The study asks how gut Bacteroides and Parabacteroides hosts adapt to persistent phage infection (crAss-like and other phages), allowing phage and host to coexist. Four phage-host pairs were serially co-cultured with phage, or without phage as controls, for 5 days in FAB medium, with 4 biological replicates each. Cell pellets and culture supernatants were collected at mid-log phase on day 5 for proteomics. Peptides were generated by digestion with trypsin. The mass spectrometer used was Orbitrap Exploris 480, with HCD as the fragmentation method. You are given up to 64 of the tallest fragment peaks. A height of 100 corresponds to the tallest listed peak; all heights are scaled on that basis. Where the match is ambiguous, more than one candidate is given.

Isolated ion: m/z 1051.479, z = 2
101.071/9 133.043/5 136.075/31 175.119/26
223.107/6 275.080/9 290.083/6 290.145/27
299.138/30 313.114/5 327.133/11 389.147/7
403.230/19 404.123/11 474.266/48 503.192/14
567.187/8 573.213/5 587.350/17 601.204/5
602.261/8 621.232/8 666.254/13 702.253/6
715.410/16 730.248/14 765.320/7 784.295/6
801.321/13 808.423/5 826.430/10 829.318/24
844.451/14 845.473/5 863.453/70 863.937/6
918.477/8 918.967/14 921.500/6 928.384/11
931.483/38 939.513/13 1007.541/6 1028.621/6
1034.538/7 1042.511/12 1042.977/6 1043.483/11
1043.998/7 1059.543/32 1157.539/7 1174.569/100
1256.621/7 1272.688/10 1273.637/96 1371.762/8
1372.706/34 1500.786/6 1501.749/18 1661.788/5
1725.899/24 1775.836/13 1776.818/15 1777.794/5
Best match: YYGGC(cam)EVVDQSEQIAIDR, high
Mods: carbamidomethylation on C5; Formula: C89H136N24O33S; Explained intensity: 69%; Cleavages seen: 15 of 17; Stretches of unproven order: none
Annotated peaks:
  101.071 imm Q
  133.043 imm C(cam)
  136.075 imm Y
  175.119 y1
  275.080 GGC(cam) internal
  290.083 C(cam)E internal
  290.145 y2
  299.138 a2
  327.133 b2
  389.147 C(cam)EV internal
  403.230 y3
  404.123 GGC(cam)E internal
  474.266 y4
  573.213 a5
  587.350 y5
  601.204 b5
  702.253 a6
  715.410 y6
  730.248 b6
  801.321 a7
  829.318 b7
  844.451 y7
  928.384 b8
  931.483 y8
  1042.511 y9-NH3
  1059.543 y9
  1157.539 y10-NH3
  1174.569 y10
  1256.621 y11-NH3
  1273.637 y11
  1372.706 y12
  1501.749 y13
  1661.788 y14
  1775.836 y16